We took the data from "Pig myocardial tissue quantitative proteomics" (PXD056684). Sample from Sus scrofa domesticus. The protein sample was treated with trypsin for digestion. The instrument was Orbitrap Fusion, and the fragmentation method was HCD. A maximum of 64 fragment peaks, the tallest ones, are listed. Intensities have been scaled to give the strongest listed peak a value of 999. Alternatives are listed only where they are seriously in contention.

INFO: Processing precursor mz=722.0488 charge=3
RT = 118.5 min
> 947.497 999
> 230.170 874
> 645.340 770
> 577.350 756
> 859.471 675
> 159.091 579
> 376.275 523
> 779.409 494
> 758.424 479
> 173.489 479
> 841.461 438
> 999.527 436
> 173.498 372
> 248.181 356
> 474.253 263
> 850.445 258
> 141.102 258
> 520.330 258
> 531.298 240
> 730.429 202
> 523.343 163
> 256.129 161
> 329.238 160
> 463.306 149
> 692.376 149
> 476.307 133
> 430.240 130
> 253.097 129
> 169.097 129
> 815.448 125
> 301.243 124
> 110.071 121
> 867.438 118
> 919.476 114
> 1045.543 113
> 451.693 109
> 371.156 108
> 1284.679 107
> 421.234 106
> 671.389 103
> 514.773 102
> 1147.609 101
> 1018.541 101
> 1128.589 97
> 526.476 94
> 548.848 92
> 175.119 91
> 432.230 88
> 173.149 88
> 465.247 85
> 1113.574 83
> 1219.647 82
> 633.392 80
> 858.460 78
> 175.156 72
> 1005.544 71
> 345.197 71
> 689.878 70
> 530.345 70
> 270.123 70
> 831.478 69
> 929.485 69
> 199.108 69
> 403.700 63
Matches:
#1 (+229.16)-DSVNLTWTAPASDGGSK(+229.16) [0.99]
Modified residues: a TMT 6/10/11-plex tag on the N-terminus and a TMT 6/10/11-plex tag on K17
Formula: C88[13C]8H152N22[15N]2O32
Calculated monoisotopic mass: 2163.1214 Da
Mass error: +1.5 ppm
Explained intensity: 66%
Bonds covered: 16 of 16
Order not shown by the fragments: none
Peak labels:
- y8, 947.497
- cleaved tag, 230.170
- b4, 645.340
- y4, 577.350
- b6, 859.471
- imm W, 159.091
- y1, 376.275
- y6, 779.409
- b5, 758.424
- b6-H2O, 841.461
- y8++, 474.253
- y7, 850.445
- internal AP-CO, 141.102
- y3, 520.330
- b3, 531.298
- a5, 730.429
- internal PAS, 256.129
- y2, 463.306
- y5, 692.376
- internal AP, 169.097
- b7, 1045.543
- internal PASD, 371.156
- y9, 1018.541
- b8-H2O, 1128.589
- b2, 432.230
- y8-H2O++, 465.247
- b1, 345.197
- a6, 831.478
- y8-H2O, 929.485